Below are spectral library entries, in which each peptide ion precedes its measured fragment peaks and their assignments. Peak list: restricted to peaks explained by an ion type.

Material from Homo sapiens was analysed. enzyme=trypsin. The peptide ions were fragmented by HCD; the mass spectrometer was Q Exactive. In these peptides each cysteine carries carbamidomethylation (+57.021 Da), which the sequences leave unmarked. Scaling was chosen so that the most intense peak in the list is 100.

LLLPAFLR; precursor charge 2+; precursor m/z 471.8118
[
(70.066 17%) = Imm-P
(86.097 100%) = Imm-L/I
(120.081 17%) = Imm-F
(175.119 12%) = y1
(199.180 65%) = a2
(227.175 68%) = b2
(302.184 34%) = y5++
(506.309 17%) = y4
(603.362 83%) = y5
(716.447 19%) = y6
]
Estimated probability: 95%

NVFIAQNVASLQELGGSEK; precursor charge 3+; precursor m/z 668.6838
[
(186.124 100%) = a2
(200.103 22%) = int. AQ
(214.119 41%) = b2
(243.107 18%) = int. QN
(361.187 59%) = b3
(477.231 74%) = y5
(590.315 35%) = y6
(673.365 22%) = b6
(719.356 50%) = y7
(787.404 33%) = b7
(830.393 25%) = y8-NH3
(847.422 32%) = y8
(960.497 22%) = y9
(1047.527 65%) = y10
(1118.566 75%) = y11
]
Estimated probability: 99%